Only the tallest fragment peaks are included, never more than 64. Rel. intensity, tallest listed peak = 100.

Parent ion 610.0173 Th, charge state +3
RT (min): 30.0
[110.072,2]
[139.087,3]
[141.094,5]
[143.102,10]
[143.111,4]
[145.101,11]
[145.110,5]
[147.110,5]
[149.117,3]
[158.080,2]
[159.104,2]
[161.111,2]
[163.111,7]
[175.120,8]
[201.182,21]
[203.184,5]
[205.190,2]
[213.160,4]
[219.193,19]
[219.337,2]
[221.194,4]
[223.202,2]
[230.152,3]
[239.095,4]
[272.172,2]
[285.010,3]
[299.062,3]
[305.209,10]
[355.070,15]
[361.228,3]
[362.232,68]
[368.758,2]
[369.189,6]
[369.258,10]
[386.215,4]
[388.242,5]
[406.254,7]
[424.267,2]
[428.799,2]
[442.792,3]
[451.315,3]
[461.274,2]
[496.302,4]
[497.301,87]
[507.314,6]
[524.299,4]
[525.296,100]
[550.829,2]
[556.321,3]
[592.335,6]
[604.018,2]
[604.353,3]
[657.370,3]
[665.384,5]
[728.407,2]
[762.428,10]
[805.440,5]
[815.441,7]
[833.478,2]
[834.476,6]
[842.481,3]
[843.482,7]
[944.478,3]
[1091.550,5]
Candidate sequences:
1) [iTRAQ8plex]-K[iTRAQ8plex]FESATGLPNR (good)
Modified residues: an iTRAQ 8-plex tag on the N-terminus and an iTRAQ 8-plex tag on K1 | Monoisotopic mass: 1827.0464 Da | Precursor mass error: -8.9 ppm | Matched intensity: 13% | Cleavages seen: 9 of 10 | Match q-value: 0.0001 | Measured neutral mass: 1827.030 Da | Order not shown by the fragments: P9-N10
Identified fragments:
y1 175.120
y3 386.215
y5 556.321
y6 657.370
y7 728.407
y8 815.441
y9 944.478
y10 1091.550
b1^2 369.258
b2^2 442.792
b3^2 507.314
b4^2 550.829
b7^2 665.384
y3-NH3 369.189
p-H2O^3 604.018
p-NH3^3 604.353

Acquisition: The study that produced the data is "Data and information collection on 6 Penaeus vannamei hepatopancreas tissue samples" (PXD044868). The analysed material came from Penaeus vannamei. Cleavage enzyme: trypsin. The spectra were recorded on Q Exactive HF.